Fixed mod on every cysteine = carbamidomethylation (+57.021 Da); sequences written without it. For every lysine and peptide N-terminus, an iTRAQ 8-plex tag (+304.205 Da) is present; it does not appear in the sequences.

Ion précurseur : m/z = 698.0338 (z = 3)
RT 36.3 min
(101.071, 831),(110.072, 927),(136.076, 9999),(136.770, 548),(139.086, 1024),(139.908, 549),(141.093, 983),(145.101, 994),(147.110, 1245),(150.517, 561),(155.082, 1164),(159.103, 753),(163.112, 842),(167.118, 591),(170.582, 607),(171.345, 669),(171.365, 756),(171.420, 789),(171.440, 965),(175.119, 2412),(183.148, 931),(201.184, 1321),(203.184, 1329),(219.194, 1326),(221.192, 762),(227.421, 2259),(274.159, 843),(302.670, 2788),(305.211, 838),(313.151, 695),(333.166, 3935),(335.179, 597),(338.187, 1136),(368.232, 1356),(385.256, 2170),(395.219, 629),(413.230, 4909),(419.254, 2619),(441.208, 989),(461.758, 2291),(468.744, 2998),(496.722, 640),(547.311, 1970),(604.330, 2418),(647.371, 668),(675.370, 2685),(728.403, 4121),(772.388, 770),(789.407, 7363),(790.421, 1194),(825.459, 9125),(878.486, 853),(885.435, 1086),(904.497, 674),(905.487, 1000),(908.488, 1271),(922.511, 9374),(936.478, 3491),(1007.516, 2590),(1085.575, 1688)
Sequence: NQGANFAYPPGGTQPIR
Estimated confidence: high
Theoretical neutral mass: 2091.0804 Da
Explained intensity: 68%
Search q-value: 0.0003
Ion assignments: Y immonium at 136.08; y9 at 922.51; y8 at 825.46; b5 at 789.41; y8^2 at 413.23; y7 at 728.40; b6 at 936.48; b4 at 675.37; b1 at 419.25; b7 at 1007.52; b3 at 604.33; y1 at 175.12; y9^2 at 461.76; y3 at 385.26; b2 at 547.31; y10 at 1085.58; y3-NH3 at 368.23; a6 at 908.49; internal PG at 155.08; y9-NH3 at 905.49; internal PGGTQ at 441.21; tag ion at 305.21; Q immonium at 101.07; b5-NH3 at 772.39; internal PGGT at 313.15; y9-H2O at 904.50; a4 at 647.37

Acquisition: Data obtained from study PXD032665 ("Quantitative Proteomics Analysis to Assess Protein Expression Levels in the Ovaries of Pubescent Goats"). This sample is of Capra hircus origin. Sample details: strain: Anhui white goat; material: ovary; itraq mix: prepubertal and pubertal ovaries. The proteins had been digested by trypsin. Measured on Q Exactive HF.